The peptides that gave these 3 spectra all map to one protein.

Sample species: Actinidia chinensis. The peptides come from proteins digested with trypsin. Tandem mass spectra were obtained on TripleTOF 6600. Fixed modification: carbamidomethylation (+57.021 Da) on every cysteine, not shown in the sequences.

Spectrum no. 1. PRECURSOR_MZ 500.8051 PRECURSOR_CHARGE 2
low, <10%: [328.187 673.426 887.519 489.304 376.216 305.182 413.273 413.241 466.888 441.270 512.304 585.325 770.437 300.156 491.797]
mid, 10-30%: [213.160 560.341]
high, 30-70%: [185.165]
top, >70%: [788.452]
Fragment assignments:
mz,ion
305.182,y3 +TGK
376.216,y4 +A
489.304,y5 +L
560.341,y6 +A
673.426,y7 +L
788.452,y8 +D
887.519,y9 +V
213.160,b2 +LV
328.187,b3 +D
441.270,b4 +L
512.304,b5 +A
770.437,y8-H2O
185.165,a2
413.273,a4
491.797,precursor-H2O^2+
300.156,int(DLA)
413.241,int(DLAL)
First choice: LVDLALATGK
Est. probability: 99%
Next best: n/a

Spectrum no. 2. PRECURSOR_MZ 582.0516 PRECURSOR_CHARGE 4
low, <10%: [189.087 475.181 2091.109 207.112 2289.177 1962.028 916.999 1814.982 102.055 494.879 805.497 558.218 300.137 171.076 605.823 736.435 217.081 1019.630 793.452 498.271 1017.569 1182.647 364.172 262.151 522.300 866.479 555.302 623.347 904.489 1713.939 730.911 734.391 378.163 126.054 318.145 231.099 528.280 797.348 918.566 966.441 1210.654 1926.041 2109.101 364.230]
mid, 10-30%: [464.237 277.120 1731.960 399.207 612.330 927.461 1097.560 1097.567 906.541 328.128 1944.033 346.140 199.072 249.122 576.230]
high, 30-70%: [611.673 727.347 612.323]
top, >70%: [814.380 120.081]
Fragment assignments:
mz,ion
262.151,y2 +SR
399.207,y3 +H
498.271,y4 +V
555.302,y5 +G
612.323,y6 +G
727.347,y7 +D
364.172,y7^2+
814.380,y8 +S
927.461,y9 +L
464.237,y9^2+
1097.567,y11 +GL
1210.654,y12 +I
605.823,y12^2+
730.911,y14^2+ +HL
1731.960,y17 +GTL
866.479,y17^2+
916.999,y18^2+ +T
611.673,y18^3+
1962.028,y19 +E
2109.101,y20 +F
217.081,b2 +ES
797.348,y8-NH3
1713.939,y17-H2O
1814.982,y18-H2O
1944.033,y19-H2O
2091.109,y20-H2O
199.072,b2-H2O
346.140,b3-H2O
475.181,b4-H2O
576.230,b5-H2O
102.055,a1
189.087,a2
231.099,int(ET)
249.122,int(FE-CO)
277.120,int(FE)
378.163,int(FET)
120.081,F immonium
First choice: ESFETGTLHLIGLLSDGGVHSR
Est. probability: 99%
Next best: n/a

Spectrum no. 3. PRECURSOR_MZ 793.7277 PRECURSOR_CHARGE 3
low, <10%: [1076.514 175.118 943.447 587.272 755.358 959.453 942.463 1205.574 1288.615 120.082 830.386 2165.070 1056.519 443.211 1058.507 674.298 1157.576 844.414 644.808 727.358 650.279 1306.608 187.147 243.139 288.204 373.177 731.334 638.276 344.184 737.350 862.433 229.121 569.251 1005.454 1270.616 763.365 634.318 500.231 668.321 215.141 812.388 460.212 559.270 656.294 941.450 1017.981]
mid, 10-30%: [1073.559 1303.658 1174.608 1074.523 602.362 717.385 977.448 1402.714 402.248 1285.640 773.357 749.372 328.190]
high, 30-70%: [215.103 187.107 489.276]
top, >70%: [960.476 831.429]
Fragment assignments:
mz,ion
175.118,y1 +R
288.204,y2 +L
402.248,y3 +N
489.276,y4 +S
602.362,y5 +L
717.385,y6 +D
831.429,y7 +N
960.476,y8 +E
1073.559,y9 +L
1174.608,y10 +T
1303.658,y11 +E
1402.714,y12 +V
2165.070,y20
215.103,b2 +DV
328.190,b3 +L
443.211,b4 +D
500.231,b5 +G
587.272,b6 +S
674.298,b7 +S
773.357,b8 +V
830.386,b9 +G
977.448,b10 +F
1076.514,b11 +V
1205.574,b12 +E
1306.608,b13 +T
942.463,y8-H2O
943.447,y8-NH3
1056.519,y9-NH3
1157.576,y10-NH3
1285.640,y11-H2O
1017.981,y19-NH3^2+
1074.523,y20-NH3^2+
569.251,b6-H2O
656.294,b7-H2O
755.358,b8-H2O
812.388,b9-H2O
959.453,b10-H2O
1058.507,b11-H2O
1288.615,b13-H2O
187.107,a2
559.270,a6
344.184,int(ETL)
120.082,F immonium
First choice: DVLDGSSVGFVETLENDLSNLR
Est. probability: 99%
Next best: n/a

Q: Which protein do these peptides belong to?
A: phosphoglycerate mutase (2,3-diphosphoglycerate-independent) (CEY00_Acc19094, A0A2R6QCJ5).

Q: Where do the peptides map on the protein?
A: LVDLALATGK (100-109), ESFETGTLHLIGLLSDGGVHSR (121-142), DVLDGSSVGFVETLENDLSNLR (171-192).

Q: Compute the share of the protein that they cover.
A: 10% of the sequence (54 out of 559 residues).